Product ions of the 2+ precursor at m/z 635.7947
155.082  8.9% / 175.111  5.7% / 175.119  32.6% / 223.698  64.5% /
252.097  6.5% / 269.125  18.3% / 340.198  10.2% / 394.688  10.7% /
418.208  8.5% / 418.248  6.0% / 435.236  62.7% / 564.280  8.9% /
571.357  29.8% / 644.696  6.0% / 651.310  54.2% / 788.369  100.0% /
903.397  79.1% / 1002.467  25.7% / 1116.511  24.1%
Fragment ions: y1 +R = 175.119 | y3 +PY = 435.236 | y4 +E = 564.280 | y5 +S = 651.310 | y6 +H = 788.369 | y6^2 = 394.688 | y7 +D = 903.397 | y8 +V = 1002.467 | y9 +N = 1116.511 | b2 +GP = 155.082 | b3 +N = 269.125 | y3-NH3 = 418.208 | b3-NH3 = 252.097
Shortlist: {"GPNVDHSEPYR": "99%"}
PTMs: none
Theoretical neutral mass: 1269.5738 Da
Precursor error: +0.8 ppm
Matched intensity: 78%
Backbone bonds with an ion: 8 of 10
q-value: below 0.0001
Protein match: Probable glucan 1,3-alpha-glucosidase (KK1_030907, A0A151RY22)
Location: 171-181
Organism: Cajanus cajan
Measured neutral mass: 1269.575 Da
Order not fixed by the main ion series: G1-P2, P9-Y10

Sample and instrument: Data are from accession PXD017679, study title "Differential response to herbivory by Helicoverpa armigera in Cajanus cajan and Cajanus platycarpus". Derived from Cajanus cajan. Sample conditions: material: leaf. The proteins had been digested by trypsin. Analysis was carried out on Q Exactive HF.